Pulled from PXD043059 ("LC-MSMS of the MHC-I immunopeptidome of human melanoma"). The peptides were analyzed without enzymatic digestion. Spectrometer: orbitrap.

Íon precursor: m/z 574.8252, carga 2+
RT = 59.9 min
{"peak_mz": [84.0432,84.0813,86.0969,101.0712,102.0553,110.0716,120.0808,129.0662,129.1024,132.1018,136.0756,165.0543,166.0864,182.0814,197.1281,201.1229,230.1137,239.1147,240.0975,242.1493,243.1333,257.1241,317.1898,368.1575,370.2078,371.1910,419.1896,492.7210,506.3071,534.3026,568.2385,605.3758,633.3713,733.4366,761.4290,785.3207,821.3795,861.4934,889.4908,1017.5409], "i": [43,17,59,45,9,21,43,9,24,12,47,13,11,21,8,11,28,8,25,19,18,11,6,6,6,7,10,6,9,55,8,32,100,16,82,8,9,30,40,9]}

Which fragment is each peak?
mz,ion
84.0432,immonium Q-NH3
86.0969,immonium L/I
101.0712,immonium Q
132.1018,y1
136.0756,immonium Y
242.1493,y2-H2O
243.1333,y2-NH3
257.1241,QQ internal
317.1898,b5 2+
370.2078,y3-H2O
371.1910,y3-NH3
506.3071,a4
534.3026,b4
605.3758,a5
633.3713,b5
733.4366,a6
761.4290,b6
861.4934,a7
889.4908,b7
1017.5409,b8

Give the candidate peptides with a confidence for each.
RYTIVQQQI
Certainty: almost certain
Other possibilities: -